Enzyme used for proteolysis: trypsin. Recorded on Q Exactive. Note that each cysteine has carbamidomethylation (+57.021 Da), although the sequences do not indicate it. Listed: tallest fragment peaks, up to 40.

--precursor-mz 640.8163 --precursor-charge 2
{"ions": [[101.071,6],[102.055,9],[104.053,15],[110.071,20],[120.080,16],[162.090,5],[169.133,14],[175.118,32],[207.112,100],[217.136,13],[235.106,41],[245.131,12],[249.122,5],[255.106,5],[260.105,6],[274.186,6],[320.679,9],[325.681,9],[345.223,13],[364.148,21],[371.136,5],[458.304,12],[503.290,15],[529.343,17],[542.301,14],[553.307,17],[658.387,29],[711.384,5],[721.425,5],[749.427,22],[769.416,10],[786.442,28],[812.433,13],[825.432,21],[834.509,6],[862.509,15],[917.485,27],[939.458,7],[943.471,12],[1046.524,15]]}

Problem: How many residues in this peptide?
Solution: Peptide length = 11 residues.

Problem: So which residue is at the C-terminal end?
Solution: That is arginine (R).

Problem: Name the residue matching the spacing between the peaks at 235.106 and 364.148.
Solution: Gap 129.042: glutamate (E), residue mass 129.043.

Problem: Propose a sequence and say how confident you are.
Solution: SFEMQEALAVR
Assignment confidence: almost certain, 99%

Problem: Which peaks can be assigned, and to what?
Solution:
* 101.071 = immonium Q
* 102.055 = immonium E
* 104.053 = immonium M
* 120.080 = immonium F
* 175.118 = y1
* 207.112 = a2
* 235.106 = b2
* 260.105 = int(MQ)
* 274.186 = y2
* 345.223 = y3
* 364.148 = b3
* 458.304 = y4
* 529.343 = y5
* 658.387 = y6
* 769.416 = y7-NH3
* 786.442 = y7
* 917.485 = y8
* 1046.524 = y9
Further peaks fit a co-eluting peptide: DRPALPVIIMTAHGTVAR/3 at m/z 640.03, with y5 503.290, b5 553.307, y7 711.384, b7 749.427, y8 812.433, b8 862.509, y9 943.471